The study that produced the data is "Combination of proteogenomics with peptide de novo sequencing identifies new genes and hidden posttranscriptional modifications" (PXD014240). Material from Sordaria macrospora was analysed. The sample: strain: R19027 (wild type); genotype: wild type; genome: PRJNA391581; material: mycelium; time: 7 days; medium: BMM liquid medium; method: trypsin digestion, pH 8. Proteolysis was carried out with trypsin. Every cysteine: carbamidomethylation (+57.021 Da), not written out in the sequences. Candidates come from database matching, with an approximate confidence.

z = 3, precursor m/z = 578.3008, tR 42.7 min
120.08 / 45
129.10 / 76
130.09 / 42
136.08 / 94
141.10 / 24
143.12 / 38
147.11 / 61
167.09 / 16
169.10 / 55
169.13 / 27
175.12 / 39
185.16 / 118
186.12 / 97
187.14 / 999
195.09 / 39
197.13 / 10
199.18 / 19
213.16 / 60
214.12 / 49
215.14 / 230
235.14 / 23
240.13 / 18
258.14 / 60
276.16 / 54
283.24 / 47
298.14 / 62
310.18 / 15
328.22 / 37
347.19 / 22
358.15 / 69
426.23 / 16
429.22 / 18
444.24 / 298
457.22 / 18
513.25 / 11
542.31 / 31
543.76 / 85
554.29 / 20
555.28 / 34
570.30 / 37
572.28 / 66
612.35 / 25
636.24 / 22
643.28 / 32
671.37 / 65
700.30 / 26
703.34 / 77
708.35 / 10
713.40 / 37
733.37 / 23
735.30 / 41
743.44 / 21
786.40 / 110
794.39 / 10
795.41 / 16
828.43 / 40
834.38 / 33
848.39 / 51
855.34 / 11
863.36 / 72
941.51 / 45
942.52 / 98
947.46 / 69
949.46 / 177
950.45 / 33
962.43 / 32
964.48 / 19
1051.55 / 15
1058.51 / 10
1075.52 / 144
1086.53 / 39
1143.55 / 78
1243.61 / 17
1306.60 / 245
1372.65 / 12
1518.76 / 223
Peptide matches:
1) TILVYGHYDVQPAEK | 0.99
PTMs: none
Formula: C80H121N19O24
Precursor error: -1.5 ppm
Explained intensity: 71%
Bonds covered: 12 of 14
Measured neutral mass: 1731.881 Da
Peak annotations: y1 at 147.11, y2 at 276.16, y3 at 347.19, y4 at 444.24, y6 at 671.37, y7 at 786.40, y8 at 949.46, y9 at 1086.53, y9^2 at 543.76, y10 at 1143.55, y10^2 at 572.28, y11 at 1306.60, y12^2 at 703.34, y13 at 1518.76, b2 at 215.14, b3 at 328.22, y1-H2O at 129.10, y1-NH3 at 130.09, y2-H2O at 258.14, y4-H2O at 426.23, y5-H2O at 554.29, y5-NH3 at 555.28, b2-H2O at 197.13, a2 at 187.14, int(PA-CO) at 141.10, int(GH-CO) at 167.09, int(PA) at 169.10, int(LV-CO) at 185.16, int(GH) at 195.09, int(LV) at 213.16, int(PAE) at 298.14, int(YGH) at 358.15, int(VYGH) at 457.22, Y immonium at 136.08